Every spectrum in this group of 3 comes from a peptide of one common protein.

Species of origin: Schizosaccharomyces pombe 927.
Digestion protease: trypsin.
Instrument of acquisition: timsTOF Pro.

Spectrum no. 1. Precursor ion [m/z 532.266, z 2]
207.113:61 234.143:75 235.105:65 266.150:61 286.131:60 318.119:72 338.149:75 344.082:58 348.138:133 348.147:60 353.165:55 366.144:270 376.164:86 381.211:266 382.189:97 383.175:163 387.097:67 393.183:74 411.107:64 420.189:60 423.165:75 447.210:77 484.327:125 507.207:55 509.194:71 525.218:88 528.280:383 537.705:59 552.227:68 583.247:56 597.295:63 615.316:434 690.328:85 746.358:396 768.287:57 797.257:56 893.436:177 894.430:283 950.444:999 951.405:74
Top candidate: IGFMSFFSK
Confidence in the match: 99%
Explained peaks: {"234.14": "y2+", "381.21": "y3+", "528.28": "y4+", "615.32": "y5+", "746.36": "y6+", "893.44": "y7+", "447.21": "y7++", "950.44": "y8+", "597.30": "y5-H2O+"}

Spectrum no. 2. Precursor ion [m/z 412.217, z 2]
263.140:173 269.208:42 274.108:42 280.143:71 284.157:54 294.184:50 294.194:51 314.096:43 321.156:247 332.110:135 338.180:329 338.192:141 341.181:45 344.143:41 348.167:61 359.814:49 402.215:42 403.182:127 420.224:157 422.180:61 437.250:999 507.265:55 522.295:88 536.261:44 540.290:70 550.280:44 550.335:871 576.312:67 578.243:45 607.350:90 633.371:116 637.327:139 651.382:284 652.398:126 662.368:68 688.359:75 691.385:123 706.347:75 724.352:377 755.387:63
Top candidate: GDTLVYR
Confidence in the match: 99%
Explained peaks: {"338.18": "y2+", "437.25": "y3+", "550.34": "y4+", "651.38": "y5+", "321.16": "y2-NH3+", "420.22": "y3-NH3+", "633.37": "y5-H2O+", "263.14": "internal-VY"}

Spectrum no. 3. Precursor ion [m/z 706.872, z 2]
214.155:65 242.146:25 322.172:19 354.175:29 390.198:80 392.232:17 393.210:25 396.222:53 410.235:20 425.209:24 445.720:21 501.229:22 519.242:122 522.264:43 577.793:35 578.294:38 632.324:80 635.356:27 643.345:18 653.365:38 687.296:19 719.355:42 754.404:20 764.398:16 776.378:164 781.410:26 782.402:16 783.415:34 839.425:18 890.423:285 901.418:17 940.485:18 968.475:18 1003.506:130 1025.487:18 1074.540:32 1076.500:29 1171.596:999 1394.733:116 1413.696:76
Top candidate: QIPAINGSIEGEGK
Confidence in the match: 99%
Explained peaks: {"390.20": "y4+", "519.24": "y5+", "632.32": "y6+", "719.36": "y7+", "776.38": "y8+", "890.42": "y9+", "445.72": "y9++", "1003.51": "y10+", "1074.54": "y11+", "1171.60": "y12+", "242.15": "b2+", "410.24": "b4+", "781.41": "b8+", "501.23": "y5-H2O+", "577.79": "y12-NH3++", "322.17": "b3-NH3+", "392.23": "b4-H2O+", "393.21": "b4-NH3+", "764.40": "b8-NH3+", "214.16": "a2+", "396.22": "internal-PAIN", "578.29": "y12-NH3++ isotope"}

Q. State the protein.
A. Probable dihydrolipoyllysine-residue succinyltransferase component of 2-oxoglutarate dehydrogenase complex, mitochondrial (kgd2, O94681).

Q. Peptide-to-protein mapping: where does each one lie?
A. IGFMSFFSK (276-284), QIPAINGSIEGEGK (292-305), GDTLVYR (306-312).

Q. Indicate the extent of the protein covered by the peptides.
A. 7% coverage, from 30 of 452 residues.